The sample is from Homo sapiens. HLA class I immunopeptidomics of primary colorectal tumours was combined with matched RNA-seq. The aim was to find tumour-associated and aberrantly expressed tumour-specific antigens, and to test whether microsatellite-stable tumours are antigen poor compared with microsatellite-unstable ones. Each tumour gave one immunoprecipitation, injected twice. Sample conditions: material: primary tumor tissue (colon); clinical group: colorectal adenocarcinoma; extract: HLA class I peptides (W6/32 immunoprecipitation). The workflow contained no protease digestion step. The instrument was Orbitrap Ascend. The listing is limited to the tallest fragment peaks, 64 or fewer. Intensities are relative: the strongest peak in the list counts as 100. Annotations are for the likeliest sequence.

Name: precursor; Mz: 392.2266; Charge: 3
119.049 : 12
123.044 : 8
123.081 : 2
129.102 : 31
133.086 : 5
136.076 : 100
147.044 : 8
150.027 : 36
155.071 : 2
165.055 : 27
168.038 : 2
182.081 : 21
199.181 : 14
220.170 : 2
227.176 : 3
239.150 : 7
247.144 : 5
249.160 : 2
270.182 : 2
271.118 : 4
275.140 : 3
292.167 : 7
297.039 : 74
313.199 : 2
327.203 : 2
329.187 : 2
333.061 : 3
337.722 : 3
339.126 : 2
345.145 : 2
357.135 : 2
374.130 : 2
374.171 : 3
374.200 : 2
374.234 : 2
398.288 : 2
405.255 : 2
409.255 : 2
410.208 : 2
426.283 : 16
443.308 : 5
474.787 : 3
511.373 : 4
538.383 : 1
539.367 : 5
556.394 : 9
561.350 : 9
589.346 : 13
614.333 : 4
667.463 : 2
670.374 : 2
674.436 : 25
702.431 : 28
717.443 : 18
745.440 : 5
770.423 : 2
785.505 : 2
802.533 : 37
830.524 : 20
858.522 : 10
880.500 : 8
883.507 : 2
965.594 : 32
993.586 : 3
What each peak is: immonium Y at 136.076, y1 at 182.081, internal-LGV at 270.182, b2-NH3 at 275.140, b2 at 292.167, internal-GVR at 313.199, y2 at 345.145, b3 at 405.255, internal-LGVR at 426.283, y4 at 614.333, b6 at 717.443, y6 at 770.423, a7 at 802.533, b7 at 830.524, y7 at 883.507, a8 at 965.594, b8 at 993.586
Assignment: YKLGVRLYY (confident)
Mods: none; Formula: C58H87N13O13; Precursor mass error: +2.8 ppm; Share of listed intensity explained: 41%; Stretches of unproven order: Y1-K2, G4-V5